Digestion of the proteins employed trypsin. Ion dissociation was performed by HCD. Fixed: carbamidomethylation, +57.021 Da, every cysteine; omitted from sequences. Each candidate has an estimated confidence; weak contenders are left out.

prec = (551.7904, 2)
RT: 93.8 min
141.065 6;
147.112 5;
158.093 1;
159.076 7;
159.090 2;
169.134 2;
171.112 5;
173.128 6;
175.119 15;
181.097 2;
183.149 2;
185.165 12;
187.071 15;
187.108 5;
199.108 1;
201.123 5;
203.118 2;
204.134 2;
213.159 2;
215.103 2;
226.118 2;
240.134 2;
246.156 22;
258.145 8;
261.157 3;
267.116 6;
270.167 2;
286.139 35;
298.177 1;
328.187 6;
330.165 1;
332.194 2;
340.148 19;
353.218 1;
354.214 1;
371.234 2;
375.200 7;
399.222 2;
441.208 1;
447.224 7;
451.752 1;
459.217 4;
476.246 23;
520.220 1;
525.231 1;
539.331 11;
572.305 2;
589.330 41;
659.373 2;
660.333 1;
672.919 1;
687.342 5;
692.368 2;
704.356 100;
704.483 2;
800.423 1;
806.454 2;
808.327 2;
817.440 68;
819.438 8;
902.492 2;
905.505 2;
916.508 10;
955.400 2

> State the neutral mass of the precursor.
Computed: 1101.566 Da. Method: (m/z − 1.00728) × 2.

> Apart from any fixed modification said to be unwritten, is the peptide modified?
Nope.

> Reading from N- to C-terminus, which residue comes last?
Residue: arginine (R).

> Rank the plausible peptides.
{"ADVLDITEAR": "secure, 99%"}

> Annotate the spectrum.
m/z 158.093: y1-NH3+
m/z 159.076: a2+
m/z 175.119: y1+
m/z 185.165: VL-CO internal
m/z 187.071: b2+
m/z 187.108: DV-CO internal
m/z 213.159: VL internal
m/z 215.103: DV internal
m/z 246.156: y2+
m/z 258.145: a3+
m/z 286.139: b3+
m/z 328.187: DVL internal
m/z 330.165: DIT internal
m/z 375.200: y3+
m/z 399.222: b4+
m/z 459.217: y4-NH3+
m/z 476.246: y4+
m/z 572.305: y5-NH3+
m/z 589.330: y5+
m/z 704.356: y6+
m/z 817.440: y7+
m/z 916.508: y8+

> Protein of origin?
PilZ domain-containing protein (Bd0760, Q6MPT1, Bdellovibrio bacteriovorus), residues 26 to 35.

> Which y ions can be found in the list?
y1, y2, y3, y4, y5, y6, y7 and y8.